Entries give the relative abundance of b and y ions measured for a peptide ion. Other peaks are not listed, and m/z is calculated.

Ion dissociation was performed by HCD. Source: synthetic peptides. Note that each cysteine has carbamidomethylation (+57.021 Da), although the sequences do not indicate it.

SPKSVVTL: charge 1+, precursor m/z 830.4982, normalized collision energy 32
185.092 15 b2+
313.187 41 b3+
400.219 36 b4+
499.287 52 b5+
598.356 100 b6+
646.413 14 y6+
699.404 30 b7+

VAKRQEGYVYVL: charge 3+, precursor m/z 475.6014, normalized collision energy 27
132.102 51 y1+
171.113 3 b2+
231.170 10 y2+
466.751 17 b8++
516.285 82 b9++
583.367 2 b5+
597.817 100 b10++
647.351 23 b11++
712.410 3 b6+
769.432 2 b7+
932.495 8 b8+
1031.563 12 b9+
1194.627 8 b10+

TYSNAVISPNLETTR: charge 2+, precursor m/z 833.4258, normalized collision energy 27
175.119 2 y1+
265.118 10 b2+
352.150 3 b3+
377.214 3 y3+
466.193 2 b4+
506.257 3 y4+
537.230 16 b5+
636.299 11 b6+
733.384 2 y6+
749.383 5 b7+
830.437 40 y7+
917.469 83 y8+
1030.553 100 y9+
1129.621 43 y10+
1200.658 12 y11+
1314.701 6 y12+
1401.733 11 y13+

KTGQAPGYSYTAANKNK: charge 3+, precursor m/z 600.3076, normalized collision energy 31
147.113 8 y1+
230.150 3 b2+
261.156 25 y2+
323.188 6 y6++
373.711 9 y7++
402.206 5 b8++
415.230 5 b4+
445.722 11 b9++
455.243 4 y8++
486.267 37 b5+
503.294 31 y4+
527.254 4 b10++
574.331 71 y5+
577.777 13 b11++
613.296 4 b12++
640.341 39 b7+
645.368 100 y6+
648.815 6 b13++
657.328 9 y12++
746.416 99 y7+
785.386 4 y15++
803.405 34 b8+
890.437 49 b9+
909.479 25 y8+
996.511 20 y9+
1053.500 20 b10+
1154.548 5 b11+
1296.622 3 b13+

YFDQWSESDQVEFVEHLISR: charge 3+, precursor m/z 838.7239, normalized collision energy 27
175.119 3 y1+
262.151 7 y2+
311.139 31 b2+
313.193 2 y5++
375.235 7 y3+
426.166 18 b3+
488.319 7 y4+
500.782 3 y8++
554.225 14 b4+
565.304 5 y9++
614.838 3 y10++
625.378 11 y5+
678.867 5 y11++
736.381 7 y12++
740.304 14 b5+
754.421 16 y6+
779.897 27 y13++
844.418 21 y14++
853.489 9 y7+
887.934 100 y15++
956.378 1 b7+
980.974 72 y16++
1000.557 14 y8+
1045.003 14 y17++
1102.516 58 y18++
1129.600 18 y9+
1176.051 7 y19++
1228.668 6 y10+
1286.496 1 b10+
1356.727 3 y11+
1471.754 2 y12+
1558.786 2 y13+
1774.861 1 y15+

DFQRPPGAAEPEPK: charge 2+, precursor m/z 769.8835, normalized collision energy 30
147.113 6 y1+
244.166 100 y2+
263.103 2 b2+
373.208 1 y3+
391.161 1 b3+
435.217 1 b8++
470.261 31 y4+
470.735 2 b9++
496.756 2 y10++
535.257 3 b10++
547.262 16 b4+
574.807 1 y11++
599.304 2 y5+
638.836 2 y12++
670.341 1 y6+
712.370 17 y13++
798.399 2 y8+
869.426 3 b8+
940.464 6 b9+
992.505 11 y10+
1069.506 37 b10+
1166.559 1 b11+
1295.601 28 b12+